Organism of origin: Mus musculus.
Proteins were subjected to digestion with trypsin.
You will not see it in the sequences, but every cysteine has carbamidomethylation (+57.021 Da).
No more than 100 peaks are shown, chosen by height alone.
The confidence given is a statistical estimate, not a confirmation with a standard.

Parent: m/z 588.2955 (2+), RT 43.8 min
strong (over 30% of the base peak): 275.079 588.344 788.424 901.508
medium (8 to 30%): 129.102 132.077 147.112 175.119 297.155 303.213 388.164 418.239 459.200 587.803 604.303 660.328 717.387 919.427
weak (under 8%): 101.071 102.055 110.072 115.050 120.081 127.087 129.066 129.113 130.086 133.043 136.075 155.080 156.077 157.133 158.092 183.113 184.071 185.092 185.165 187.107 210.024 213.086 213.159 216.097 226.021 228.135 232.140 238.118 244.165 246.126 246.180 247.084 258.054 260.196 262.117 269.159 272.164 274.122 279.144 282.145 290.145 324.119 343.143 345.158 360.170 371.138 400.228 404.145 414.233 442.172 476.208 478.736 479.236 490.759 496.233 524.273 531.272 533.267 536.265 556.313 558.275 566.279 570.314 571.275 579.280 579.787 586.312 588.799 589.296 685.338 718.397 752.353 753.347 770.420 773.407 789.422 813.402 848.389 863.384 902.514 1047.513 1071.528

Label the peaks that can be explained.
147.112 y1 +K, 303.213 y2 +R, 418.239 y3 +D, 533.267 y4 +D, 604.303 y5 +A, 717.387 y6 +L, 788.424 y7 +A, 901.508 y8 +L, 531.272 y9²⁺ +C, 275.079 b2 +NC, 388.164 b3 +L, 459.200 b4 +A, 129.102 y1-H2O, 130.086 y1-NH3, 400.228 y3-H2O, 770.420 y7-H2O, 258.054 b2-NH3, 371.138 b3-NH3, 442.172 b4-NH3, 247.084 a2, 360.170 a3, 246.126 internal CL-CO, 274.122 internal CL, 345.158 internal CLA, 129.113 immonium R, 133.043 immonium C(cam), 718.397 y6 M+1, 789.422 y7 M+1, 902.514 y8 M+1

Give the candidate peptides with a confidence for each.
NCLALADDRK
Probability correct: 99%

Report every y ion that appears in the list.
y1, y2, y3, y4, y5, y6, y7, y8 and y9.

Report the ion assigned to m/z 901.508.
m/z 901.508: y8, the last 8 residues (LALADDRK), charge 1+.

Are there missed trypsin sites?
Cleavage was missed after R9, for a total of 1.